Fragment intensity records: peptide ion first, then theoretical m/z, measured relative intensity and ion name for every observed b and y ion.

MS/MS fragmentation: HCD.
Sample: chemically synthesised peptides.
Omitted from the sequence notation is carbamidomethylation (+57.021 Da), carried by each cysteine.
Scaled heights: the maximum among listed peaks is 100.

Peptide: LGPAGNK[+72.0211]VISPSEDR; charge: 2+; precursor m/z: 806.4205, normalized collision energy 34
```text
[175.119,34%] y1
[268.166,9%] b3
[290.146,15%] y2
[339.203,8%] b4
[419.188,8%] y3
[506.221,7%] y4
[603.273,55%] y5
[690.305,91%] y6
[710.383,7%] b7
[721.368,37%] y13 2+
[803.389,100%] y7
[809.452,12%] b8
[902.458,78%] y8
[922.536,8%] b9
[1102.574,35%] y9
[1216.617,26%] y10
[1273.638,61%] y11
[1344.675,17%] y12
```

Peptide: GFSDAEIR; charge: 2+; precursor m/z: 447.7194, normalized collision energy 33
```text
[175.119,25%] y1
[205.097,19%] b2
[288.203,40%] y2
[292.129,3%] b3
[302.158,2%] y5 2+
[417.246,10%] y3
[419.209,2%] y7 2+
[488.283,54%] y4
[603.310,25%] y5
[690.342,100%] y6
```

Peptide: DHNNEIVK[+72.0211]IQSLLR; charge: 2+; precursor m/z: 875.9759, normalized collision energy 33
```text
[175.119,51%] y1
[253.093,100%] b2
[288.203,7%] y2
[367.136,20%] b3
[401.287,3%] y3
[481.179,13%] b4
[488.319,13%] y4
[610.222,35%] b5
[616.378,18%] y5
[723.306,14%] b6
[729.462,19%] y6
[822.374,8%] b7
[929.578,30%] y7
[1022.490,7%] b8
[1028.646,39%] y8
[1135.574,5%] b9
[1141.730,21%] y9
[1270.773,8%] y10
[1384.816,13%] y11
[1498.859,13%] y12
```

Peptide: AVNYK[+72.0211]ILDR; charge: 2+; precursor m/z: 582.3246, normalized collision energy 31
```text
[171.113,76%] b2
[175.119,64%] y1
[285.156,44%] b3
[290.146,29%] y2
[358.719,1%] y5 2+
[403.230,35%] y3
[440.250,15%] y6 2+
[448.219,6%] b4
[497.272,10%] y7 2+
[516.314,76%] y4
[546.806,1%] y8 2+
[648.335,7%] b5
[716.430,80%] y5
[761.419,2%] b6
[874.503,1%] b7
[879.493,53%] y6
[993.536,100%] y7
[1092.605,3%] y8
```

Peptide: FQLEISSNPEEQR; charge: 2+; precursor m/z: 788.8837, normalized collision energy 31
```text
[175.119,100%] y1
[276.134,77%] b2
[303.178,25%] y2
[386.683,2%] y6 2+
[430.199,2%] y7 2+
[518.261,24%] b4
[561.263,8%] y4
[631.345,13%] b5
[651.320,25%] y11 2+
[658.315,32%] y5
[715.350,22%] y12 2+
[805.409,1%] b7
[859.390,35%] y7
[919.452,4%] b8
[946.422,51%] y8
[1059.506,41%] y9
[1188.549,35%] y10
[1274.590,1%] b11
[1301.633,52%] y11
```

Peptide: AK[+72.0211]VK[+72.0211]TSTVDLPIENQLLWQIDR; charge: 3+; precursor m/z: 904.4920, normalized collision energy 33
```text
[175.119,49%] y1
[272.160,56%] b2
[290.146,29%] y2
[336.700,3%] b5 2+
[371.229,38%] b3
[403.230,26%] y3
[430.740,2%] b7 2+
[472.272,3%] y7 2+
[531.289,54%] y4
[537.787,3%] b9 2+
[571.345,31%] b4
[594.330,3%] b10 2+
[642.856,2%] b11 2+
[672.393,19%] b5
[717.368,100%] y5
[759.425,6%] b6
[762.912,13%] y12 2+
[763.919,5%] b13 2+
[819.454,2%] y13 2+
[830.452,77%] y6
[860.472,7%] b7
[926.502,2%] y15 2+
[941.512,9%] b16 2+
[943.536,51%] y7
[959.541,5%] b8
[1071.595,22%] y8
[1074.568,22%] b9
[1185.637,39%] y9
[1187.652,25%] b10
[1284.705,1%] b11
[1314.680,41%] y10
[1427.764,16%] y11
[1524.817,53%] y12
[1526.831,22%] b13
[1637.901,2%] y13
[1752.928,3%] y14
```

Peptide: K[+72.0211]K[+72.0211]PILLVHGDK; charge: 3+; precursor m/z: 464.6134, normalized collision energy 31
```text
[147.113,78%] y1
[201.123,12%] b2 2+
[228.614,33%] y4 2+
[249.650,2%] b3 2+
[262.140,4%] y2
[278.148,15%] y5 2+
[319.161,59%] y3
[334.690,13%] y6 2+
[391.232,6%] y7 2+
[401.239,99%] b2
[447.774,1%] y8 2+
[456.220,100%] y4
[496.300,86%] y9 2+
[498.292,16%] b3
[555.289,66%] y5
[596.358,22%] y10 2+
[611.376,82%] b4
[668.373,72%] y6
[724.460,39%] b5
[781.457,75%] y7
[837.544,19%] b6
[894.541,20%] y8
[936.613,2%] b7
```